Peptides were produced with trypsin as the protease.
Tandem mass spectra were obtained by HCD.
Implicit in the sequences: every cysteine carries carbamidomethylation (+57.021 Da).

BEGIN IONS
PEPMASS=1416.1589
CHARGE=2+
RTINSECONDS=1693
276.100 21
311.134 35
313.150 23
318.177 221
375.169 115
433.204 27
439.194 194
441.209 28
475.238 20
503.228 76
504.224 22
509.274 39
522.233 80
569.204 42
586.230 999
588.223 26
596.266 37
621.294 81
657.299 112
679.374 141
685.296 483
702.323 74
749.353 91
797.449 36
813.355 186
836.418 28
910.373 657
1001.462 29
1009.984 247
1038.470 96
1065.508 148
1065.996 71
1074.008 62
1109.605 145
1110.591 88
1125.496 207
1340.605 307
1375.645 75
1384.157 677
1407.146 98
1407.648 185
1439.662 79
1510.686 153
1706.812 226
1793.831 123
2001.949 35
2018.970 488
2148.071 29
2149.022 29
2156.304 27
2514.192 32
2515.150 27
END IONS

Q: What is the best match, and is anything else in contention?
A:
  (-17.03)-QAQQM(+15.99)VQPQSPVAVSQSKPGCYDNGK (prob. 0.99)

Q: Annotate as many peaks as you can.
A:
- 276.100: internal QM(+15.99)
- 311.134: b3
- 313.150: internal PQS
- 318.177: y3
- 375.169: internal QM(+15.99)V
- 433.204: y4
- 439.194: b4
- 441.209: internal QPQS
- 503.228: internal QQM(+15.99)V
- 509.274: internal PQSPV
- 522.233: b5-CH4SO
- 569.204: b5-NH3
- 586.230: b5
- 596.266: y5
- 621.294: b6-CH4SO
- 657.299: a6
- 685.296: b6
- 749.353: b7-CH4SO
- 813.355: b7
- 910.373: y8
- 1001.462: y19-NH3²⁺
- 1038.470: b9
- 1065.508: y20-NH3²⁺
- 1074.008: y20²⁺
- 1125.496: b10
- 1340.605: y12
- 1375.645: b13-NH3
- 1384.157: parent-CH4SO²⁺
- 1407.146: parent-H2O²⁺
- 1407.648: parent-NH3²⁺
- 1439.662: y13
- 1510.686: y14
- 1706.812: b16
- 1793.831: b17
- 2001.949: b19-NH3
- 2018.970: b19

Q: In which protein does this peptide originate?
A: Fibronectin (FN1, P02751), residues 32 to 57.